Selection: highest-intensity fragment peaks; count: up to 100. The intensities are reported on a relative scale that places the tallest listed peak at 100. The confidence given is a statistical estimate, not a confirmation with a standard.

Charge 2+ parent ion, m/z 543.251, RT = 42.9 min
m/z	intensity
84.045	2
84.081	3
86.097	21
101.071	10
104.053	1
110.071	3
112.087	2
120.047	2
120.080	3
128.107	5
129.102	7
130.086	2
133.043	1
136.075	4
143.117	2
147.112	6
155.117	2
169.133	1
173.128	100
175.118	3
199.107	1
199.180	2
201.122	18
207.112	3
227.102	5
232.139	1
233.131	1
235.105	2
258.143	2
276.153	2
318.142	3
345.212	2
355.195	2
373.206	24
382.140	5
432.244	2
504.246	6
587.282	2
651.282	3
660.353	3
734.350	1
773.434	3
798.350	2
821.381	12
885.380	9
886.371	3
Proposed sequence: TVSFM[Oxidation]MPEK
Estimated probability: 0.98
Alternatives: none close
Mods: oxidation on M5 | Formula: C47H76N10O15S2 | Calculated mass: 1084.4933 Da | Explained intensity: 75% | Cleavages seen: 7 of 8 | Protein: Plastocyanin-like domain-containing protein (NITMOv2_3660, A0A0K2GHG0) | Residues: 1041-1049 | Organism: Nitrospira moscoviensis
Labelled peaks:
- y1, 147.112
- y2, 276.153
- y3, 373.206
- y4, 504.246
- y5, 651.282
- y6, 798.350
- y7, 885.380
- b2, 201.122
- y1-H2O, 129.102
- y1-NH3, 130.086
- y2-H2O, 258.143
- y3-H2O, 355.195
- y5-CH4SO, 587.282
- y6-CH4SO, 734.350
- y7-CH4SO, 821.381
- a2, 173.128
- int PE-CO, 199.107
- int SF-CO, 207.112
- int PE, 227.102
- int SF, 235.105
- int SFM[Oxidation], 382.140
- Imm-E-H2O, 84.045
- Imm-K-NH3, 84.081
- Imm-M, 104.053
- Imm-F, 120.080
Likely also present: SLIIVESPTK, 2+, precursor 543.82. Ions: y3 345.212, y4 432.244, y6 660.353, y7 773.434

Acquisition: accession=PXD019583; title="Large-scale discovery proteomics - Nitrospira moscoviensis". The analysed material came from Nitrospira moscoviensis. The peptides result from digestion with trypsin. The mass spectrometer was Q Exactive.